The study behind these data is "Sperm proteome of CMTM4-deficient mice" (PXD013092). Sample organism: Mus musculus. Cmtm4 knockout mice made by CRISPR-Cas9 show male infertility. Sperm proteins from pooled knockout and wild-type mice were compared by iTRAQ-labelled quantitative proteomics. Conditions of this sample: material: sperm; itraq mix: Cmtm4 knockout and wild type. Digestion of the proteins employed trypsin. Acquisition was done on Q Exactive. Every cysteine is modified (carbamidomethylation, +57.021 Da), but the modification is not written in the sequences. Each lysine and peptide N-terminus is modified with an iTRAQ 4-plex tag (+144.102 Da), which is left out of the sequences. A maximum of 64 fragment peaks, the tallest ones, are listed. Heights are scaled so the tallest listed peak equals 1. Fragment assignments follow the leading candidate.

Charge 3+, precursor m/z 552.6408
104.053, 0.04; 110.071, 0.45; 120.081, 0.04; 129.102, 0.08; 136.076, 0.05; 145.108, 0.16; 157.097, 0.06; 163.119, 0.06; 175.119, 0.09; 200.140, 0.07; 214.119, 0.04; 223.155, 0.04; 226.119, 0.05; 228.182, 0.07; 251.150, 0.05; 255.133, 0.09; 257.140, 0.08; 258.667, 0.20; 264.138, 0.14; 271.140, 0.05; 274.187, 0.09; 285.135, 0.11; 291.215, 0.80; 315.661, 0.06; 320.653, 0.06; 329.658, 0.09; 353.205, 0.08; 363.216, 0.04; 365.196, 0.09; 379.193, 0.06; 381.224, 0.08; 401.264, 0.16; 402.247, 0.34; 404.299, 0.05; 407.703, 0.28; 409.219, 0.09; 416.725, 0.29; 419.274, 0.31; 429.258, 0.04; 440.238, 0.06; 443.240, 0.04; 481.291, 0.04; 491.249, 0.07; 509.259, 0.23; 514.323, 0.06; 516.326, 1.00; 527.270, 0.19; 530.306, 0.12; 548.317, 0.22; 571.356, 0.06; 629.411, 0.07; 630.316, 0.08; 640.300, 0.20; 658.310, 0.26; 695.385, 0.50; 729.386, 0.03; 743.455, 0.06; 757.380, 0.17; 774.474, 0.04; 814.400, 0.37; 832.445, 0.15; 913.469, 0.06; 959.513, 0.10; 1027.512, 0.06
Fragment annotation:
104.053  imm M
110.071  imm H
129.102  VG-28 internal
145.108  whole tag
157.097  VG internal
214.119  VN internal
226.119  PQ internal
255.133  b(4)-18^2+
258.667  y(3)^2+
264.138  b(4)^2+
271.140  GVN internal
274.187  y(1)-17
291.215  y(1)
320.653  b(5)-18^2+
329.658  b(5)^2+
353.205  b(2)
379.193  b(6)^2+
401.264  y(2)-18
402.247  y(2)-17
407.703  b(7)^2+
419.274  y(2)
440.238  b(3)
509.259  b(4)-18
516.326  y(3)
527.270  b(4)
629.411  y(4)
630.316  a(5)
640.300  b(5)-18
658.310  b(5)
729.386  a(6)
743.455  y(5)
757.380  b(6)
814.400  b(7)
913.469  b(8)
1027.512  b(9)
Candidates:
1) AHSSMVGVNLPQK (99%)
Molecular formula: C66[13C]6H122N20[15N]2O20S
Precursor error: -3.8 ppm
Cleavages seen: 11 of 12
Residues the ladder does not order: A1-H2